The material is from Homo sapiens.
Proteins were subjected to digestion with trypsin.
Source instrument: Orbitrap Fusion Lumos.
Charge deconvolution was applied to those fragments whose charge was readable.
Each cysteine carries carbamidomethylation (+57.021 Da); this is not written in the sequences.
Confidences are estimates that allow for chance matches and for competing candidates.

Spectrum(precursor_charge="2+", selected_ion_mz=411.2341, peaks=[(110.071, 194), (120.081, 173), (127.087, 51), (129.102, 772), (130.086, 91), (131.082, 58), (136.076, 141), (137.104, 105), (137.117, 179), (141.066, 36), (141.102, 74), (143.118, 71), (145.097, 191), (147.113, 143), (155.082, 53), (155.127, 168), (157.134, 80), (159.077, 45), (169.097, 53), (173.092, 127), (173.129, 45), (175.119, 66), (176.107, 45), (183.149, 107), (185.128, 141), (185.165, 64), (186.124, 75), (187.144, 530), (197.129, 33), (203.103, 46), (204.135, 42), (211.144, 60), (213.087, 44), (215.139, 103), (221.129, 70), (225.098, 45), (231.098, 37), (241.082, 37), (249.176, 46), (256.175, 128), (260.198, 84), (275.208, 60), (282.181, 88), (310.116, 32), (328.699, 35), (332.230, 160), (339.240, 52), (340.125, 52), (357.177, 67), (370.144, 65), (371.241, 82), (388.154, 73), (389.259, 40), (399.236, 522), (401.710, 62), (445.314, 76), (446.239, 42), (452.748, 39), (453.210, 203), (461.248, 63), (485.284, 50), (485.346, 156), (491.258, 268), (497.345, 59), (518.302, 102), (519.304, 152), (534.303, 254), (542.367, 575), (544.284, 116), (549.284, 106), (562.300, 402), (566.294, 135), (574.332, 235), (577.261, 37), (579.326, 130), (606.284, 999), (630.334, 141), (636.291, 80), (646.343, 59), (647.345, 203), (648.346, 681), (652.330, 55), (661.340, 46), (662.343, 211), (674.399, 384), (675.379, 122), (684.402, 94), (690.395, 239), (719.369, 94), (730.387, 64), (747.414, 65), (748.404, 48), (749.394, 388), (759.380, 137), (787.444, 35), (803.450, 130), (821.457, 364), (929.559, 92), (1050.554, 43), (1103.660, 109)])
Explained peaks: 155.127 [y1], 256.175 [y2], 684.402 [y6], 225.098 [b2], 340.125 [b3], 453.210 [b4], 566.294 [b5], 137.117 [y1-H2O], 821.457 [p], 110.071 [imm. H]
Leading candidate: HSDLITK[Label:13C(6)15N(2)]
Conf.: 75%
Precursor neutral mass: 820.454 Da